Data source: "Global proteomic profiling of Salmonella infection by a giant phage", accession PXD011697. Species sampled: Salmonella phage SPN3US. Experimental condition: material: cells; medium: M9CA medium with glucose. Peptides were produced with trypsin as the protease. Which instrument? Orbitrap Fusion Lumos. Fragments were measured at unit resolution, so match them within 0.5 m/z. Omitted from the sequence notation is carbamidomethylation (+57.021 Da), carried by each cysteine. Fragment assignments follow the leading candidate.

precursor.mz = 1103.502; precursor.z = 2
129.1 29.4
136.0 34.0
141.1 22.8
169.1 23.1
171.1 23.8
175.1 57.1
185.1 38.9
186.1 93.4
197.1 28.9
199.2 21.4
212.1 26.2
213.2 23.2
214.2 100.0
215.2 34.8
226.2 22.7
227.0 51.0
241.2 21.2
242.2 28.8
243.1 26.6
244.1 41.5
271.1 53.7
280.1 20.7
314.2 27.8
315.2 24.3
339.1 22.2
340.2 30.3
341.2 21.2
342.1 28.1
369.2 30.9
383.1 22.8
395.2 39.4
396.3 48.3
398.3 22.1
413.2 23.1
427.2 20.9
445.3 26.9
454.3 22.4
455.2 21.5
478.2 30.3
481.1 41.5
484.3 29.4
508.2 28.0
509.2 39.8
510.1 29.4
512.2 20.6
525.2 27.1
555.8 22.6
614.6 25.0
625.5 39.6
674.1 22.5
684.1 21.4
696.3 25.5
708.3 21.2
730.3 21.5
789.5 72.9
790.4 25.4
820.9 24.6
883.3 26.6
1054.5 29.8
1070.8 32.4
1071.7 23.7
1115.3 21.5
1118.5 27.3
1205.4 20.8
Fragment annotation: 175.1 = y1 | 508.2 = y4 | 696.3 = y6 | 1118.5 = y10 | 1205.4 = y11 | 214.2 = b2 | 271.1 = b3 | 197.1 = b2-NH3 | 481.1 = b5-H2O | 708.3 = b7-NH3 | 186.1 = a2 | 136.0 = imm Y
Possible identities: {"NVGIDPEIYSGFAFGMGM(ox)ER": "75%", "NVGIDPEIYSGFAFGM(ox)GMER": "10%"}
Measured neutral mass: 2204.989 Da